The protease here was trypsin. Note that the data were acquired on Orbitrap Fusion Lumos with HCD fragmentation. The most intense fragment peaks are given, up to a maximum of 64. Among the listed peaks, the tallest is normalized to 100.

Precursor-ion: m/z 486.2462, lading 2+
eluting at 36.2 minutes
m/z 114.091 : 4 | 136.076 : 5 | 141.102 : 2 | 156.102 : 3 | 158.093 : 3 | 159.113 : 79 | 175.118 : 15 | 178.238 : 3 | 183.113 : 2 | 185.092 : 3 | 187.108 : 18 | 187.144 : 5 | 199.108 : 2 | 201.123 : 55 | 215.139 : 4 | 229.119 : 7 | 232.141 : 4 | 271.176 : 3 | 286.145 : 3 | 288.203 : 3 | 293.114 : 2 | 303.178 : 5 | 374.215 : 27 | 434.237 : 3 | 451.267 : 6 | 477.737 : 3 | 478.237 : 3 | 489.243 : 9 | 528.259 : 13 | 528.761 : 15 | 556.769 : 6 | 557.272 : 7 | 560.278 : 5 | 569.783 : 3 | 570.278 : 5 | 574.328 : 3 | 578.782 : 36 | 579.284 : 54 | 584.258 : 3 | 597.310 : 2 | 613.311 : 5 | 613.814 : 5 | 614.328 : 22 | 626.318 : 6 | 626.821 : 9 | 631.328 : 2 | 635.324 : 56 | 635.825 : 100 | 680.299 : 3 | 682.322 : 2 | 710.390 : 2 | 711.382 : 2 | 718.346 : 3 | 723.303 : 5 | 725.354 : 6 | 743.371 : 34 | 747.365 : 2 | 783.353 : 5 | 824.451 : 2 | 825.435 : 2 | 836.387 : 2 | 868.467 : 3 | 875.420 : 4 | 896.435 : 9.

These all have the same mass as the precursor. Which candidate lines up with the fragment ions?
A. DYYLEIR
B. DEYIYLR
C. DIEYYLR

The answer is C, DIEYYLR. b and y ions matched: 2 for A, 3 for B and 6 for C.

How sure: 98%
Annotated peaks:
136.076: imm(Y)
158.093: y1-17
175.118: y1
201.123: a2
229.119: b2
271.176: y2-17
288.203: y2
434.237: y3-17
451.267: y3
477.737: precursor-17(2+)
478.237: precursor-17(2+)+i
597.310: y4-17
614.328: y4
725.354: y5-18
743.371: y5